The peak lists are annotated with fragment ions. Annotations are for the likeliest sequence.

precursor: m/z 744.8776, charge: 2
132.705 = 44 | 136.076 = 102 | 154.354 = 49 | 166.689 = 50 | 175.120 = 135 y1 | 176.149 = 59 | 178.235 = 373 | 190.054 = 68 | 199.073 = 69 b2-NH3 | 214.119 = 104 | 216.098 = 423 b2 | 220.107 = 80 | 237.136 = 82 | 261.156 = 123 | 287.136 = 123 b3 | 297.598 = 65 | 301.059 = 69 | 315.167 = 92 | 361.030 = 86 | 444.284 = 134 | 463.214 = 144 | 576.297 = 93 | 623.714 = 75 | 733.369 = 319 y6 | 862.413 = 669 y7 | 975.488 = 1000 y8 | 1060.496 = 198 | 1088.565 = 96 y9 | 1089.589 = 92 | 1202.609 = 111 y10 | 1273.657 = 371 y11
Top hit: SQANLLEAQDMIR
Confidence: secure
Modifications: none
Chemical formula: C61H105N19O22S
Error: +0.3 ppm
Bonds covered: 7 of 12

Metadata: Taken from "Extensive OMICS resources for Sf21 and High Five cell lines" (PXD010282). The study covers Spodoptera frugiperda and Trichoplusia ni. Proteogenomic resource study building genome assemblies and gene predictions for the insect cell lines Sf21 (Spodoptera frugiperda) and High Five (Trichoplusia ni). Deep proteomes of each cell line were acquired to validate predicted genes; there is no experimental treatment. Experimental condition: strain: High Five; material: cells; extract: tryptic peptides, high pH reversed-phase prefractionated; method: MaxQuant Andromeda peak list, HCD FTMS. Enzyme used for proteolysis: trypsin. Fragments with a clear isotope pattern were recalculated as singly charged ions.